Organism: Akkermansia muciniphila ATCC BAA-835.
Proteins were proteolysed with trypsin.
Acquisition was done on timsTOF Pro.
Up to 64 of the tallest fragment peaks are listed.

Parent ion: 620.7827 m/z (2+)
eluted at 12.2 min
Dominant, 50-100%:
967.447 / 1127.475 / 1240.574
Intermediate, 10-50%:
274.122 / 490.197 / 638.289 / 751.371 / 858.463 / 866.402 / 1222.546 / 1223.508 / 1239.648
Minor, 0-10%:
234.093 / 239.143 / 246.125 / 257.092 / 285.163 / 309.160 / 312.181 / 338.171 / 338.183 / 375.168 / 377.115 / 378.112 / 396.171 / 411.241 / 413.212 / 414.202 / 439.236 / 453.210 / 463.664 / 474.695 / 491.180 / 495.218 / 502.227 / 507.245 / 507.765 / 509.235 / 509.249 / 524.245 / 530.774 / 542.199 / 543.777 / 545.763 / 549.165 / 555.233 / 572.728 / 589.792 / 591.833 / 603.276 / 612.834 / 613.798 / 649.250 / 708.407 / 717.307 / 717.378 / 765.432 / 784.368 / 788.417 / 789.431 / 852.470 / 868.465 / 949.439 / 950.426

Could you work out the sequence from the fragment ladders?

The 2+ precursor ion, m/z 620.7827, has neutral mass 1239.551 Da.

Here is the y series, read from the C-terminus and starting from water plus a proton (19.018):
y2 338.183: +319.165 = perhaps R + Y (order unknown)
y3 453.210: +115.027 = D
y4 524.245: +71.035 = A
y5 638.289: +114.044 = N
y6 751.371: +113.082 = L/I
y7 866.402: +115.031 = D
y8 967.447: +101.045 = T
y9 1127.475: +160.028 = C(+57.02)
What is left from the last y ion to MH+: 113.08 = L/I

b series (read from the N-terminus; start 1.007, a proton):
b2 274.122: +273.115 = perhaps C(+57.02) + L/I, or S + W (order unknown)
b3 375.168: +101.046 = T
b4 490.197: +115.029 = D
b5 603.276: +113.079 = L/I

Combined: LC[Carbamidomethyl]TDLNAD[319.165]. These steps give only the mass of each gap. L is written for L/I.

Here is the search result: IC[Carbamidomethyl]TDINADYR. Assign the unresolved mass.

The gap of 319.165 is YR, calculated 319.164.
The whole peptide comes to 1239.555 Da, against 1239.551 measured.

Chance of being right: 0.99
Ion assignments: 246.13 is a2, 274.12 is b2, 338.18 is y2, 375.17 is b3, 377.12 is int(C[Carbamidomethyl]TD), 453.21 is y3, 490.20 is b4, 524.25 is y4, 555.23 is y9-H2O²⁺, 603.28 is b5, 638.29 is y5, 751.37 is y6, 866.40 is y7, 949.44 is y8-H2O, 950.43 is y8-NH3, 967.45 is y8, 1127.48 is y9